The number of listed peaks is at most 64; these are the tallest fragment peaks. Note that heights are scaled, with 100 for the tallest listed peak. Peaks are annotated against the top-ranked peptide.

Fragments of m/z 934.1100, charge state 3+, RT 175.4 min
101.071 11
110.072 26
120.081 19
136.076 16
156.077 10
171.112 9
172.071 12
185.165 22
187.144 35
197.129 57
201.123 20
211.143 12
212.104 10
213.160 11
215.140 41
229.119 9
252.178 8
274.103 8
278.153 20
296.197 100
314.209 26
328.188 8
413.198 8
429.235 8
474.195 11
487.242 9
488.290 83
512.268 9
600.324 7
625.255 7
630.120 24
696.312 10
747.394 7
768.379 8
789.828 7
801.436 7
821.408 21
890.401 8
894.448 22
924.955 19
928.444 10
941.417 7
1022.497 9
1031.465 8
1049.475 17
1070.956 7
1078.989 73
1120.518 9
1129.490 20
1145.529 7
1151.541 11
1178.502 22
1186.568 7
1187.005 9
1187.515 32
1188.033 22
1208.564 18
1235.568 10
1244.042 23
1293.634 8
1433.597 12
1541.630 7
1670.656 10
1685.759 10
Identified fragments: 296.197 = b3-H2O, 488.290 = y4, 1078.989 = y18++, 197.129 = b2-H2O, 215.140 = b2, 187.144 = a2, 1187.515 = y9-H2O, 110.072 = imm H, 314.209 = b3, 185.165 = VI-CO internal, 1178.502 = y20-NH3++, 1129.490 = y19++, 278.153 = y2, 201.123 = TV internal, 120.081 = imm F, 211.143 = PI internal, 213.160 = VI internal, 474.195 = PGFGD internal, 101.071 = imm Q, 229.119 = ID internal, 1120.518 = y19-H2O++, 1187.005 = y20++, 429.235 = TVID internal, 328.188 = VID internal
Proposed sequence: LTVIDTPGFGDHINNENC[Carbamidomethyl]WQPIMK isolated at M+1 35%; alternatively LTVIDTPGFGDHIN[Deamidated]NENC[Carbamidomethyl]WQPIMK 15%; alternatively LTVIDTPGFGDHINN[Deamidated]ENC[Carbamidomethyl]WQPIMK 15%; alternatively LTVIDTPGFGDHINNEN[Deamidated]C[Carbamidomethyl]WQPIMK 10%; alternatively something unlisted 25%
Precursor neutral mass: 2799.308 Da (M+1 peak)

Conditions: Species sampled: Homo sapiens. Sample conditions: material: formalin-fixed paraffin-embedded tumor tissue; clinical group: diffuse large B-cell lymphoma; mixed: patient tumor and super-SILAC cell line standard; extract: tryptic peptides, strong anion exchange fractionation. Protease used: trypsin. Ion dissociation was performed by HCD.